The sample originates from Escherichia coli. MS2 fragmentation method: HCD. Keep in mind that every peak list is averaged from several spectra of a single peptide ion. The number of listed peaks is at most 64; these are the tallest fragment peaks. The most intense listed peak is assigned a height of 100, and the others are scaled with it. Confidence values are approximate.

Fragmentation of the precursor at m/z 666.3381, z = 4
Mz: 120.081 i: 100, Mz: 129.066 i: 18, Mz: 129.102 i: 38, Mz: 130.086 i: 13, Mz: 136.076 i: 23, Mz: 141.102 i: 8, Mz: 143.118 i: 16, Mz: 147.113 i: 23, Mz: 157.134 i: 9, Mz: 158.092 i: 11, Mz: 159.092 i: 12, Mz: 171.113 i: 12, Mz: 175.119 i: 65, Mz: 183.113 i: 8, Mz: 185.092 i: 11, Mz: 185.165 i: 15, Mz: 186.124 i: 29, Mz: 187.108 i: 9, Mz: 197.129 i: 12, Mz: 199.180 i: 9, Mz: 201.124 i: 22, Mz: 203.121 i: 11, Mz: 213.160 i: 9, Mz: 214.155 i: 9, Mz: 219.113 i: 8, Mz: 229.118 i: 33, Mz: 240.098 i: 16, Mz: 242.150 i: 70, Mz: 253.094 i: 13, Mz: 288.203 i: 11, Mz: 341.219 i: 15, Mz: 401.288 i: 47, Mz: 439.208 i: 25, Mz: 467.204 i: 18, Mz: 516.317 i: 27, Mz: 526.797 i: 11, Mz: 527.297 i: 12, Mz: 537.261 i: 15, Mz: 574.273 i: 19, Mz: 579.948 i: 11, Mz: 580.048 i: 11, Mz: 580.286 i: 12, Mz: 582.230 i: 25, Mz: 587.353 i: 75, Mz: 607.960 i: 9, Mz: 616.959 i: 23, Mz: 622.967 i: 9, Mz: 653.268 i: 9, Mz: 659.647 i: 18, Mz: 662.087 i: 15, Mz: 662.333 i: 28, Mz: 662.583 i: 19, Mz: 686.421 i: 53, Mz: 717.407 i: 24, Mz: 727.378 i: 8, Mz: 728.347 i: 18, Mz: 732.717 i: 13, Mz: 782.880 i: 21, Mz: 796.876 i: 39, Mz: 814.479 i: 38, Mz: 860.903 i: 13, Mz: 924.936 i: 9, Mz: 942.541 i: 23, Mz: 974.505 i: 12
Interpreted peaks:
m/z 120.081: imm. F
m/z 143.118: int VA-CO
m/z 158.092: y1-NH3
m/z 171.113: int VA
m/z 175.119: y1
m/z 201.124: int DI-CO
m/z 219.113: int AF
m/z 229.118: int DI
m/z 253.094: int HD
m/z 288.203: y2
m/z 401.288: y3
m/z 439.208: a4
m/z 467.204: b4
m/z 516.317: y4
m/z 526.797: y9-H2O^2
m/z 527.297: y9-H2O^2 M+1
m/z 574.273: b15^3
m/z 582.230: b5
m/z 587.353: y5
m/z 616.959: b16^3
m/z 653.268: b6
m/z 659.647: b17^3
m/z 662.087: precursor-NH3^4
m/z 662.333: precursor-NH3^4 M+1
m/z 662.583: precursor-NH3^4 M+2
m/z 686.421: y6
m/z 728.347: b13^2
m/z 732.717: y19^3
m/z 796.876: b14^2
m/z 814.479: y7
m/z 860.903: b15^2
m/z 924.936: b16^2
m/z 942.541: y8
Possible identities:
1. Q(-17.03)AFHDASFMLRPAHQQQVADILR, very strong
Modified residues: cyclisation to pyroglutamate on Q1 | Formula: C118H180N36O33S | Calculated monoisotopic mass: 2661.3234 Da | Share of listed intensity explained: 64% | Source protein: Fumarate hydratase class I, aerobic (fumA, P0AC33) | Protein's organism: Escherichia coli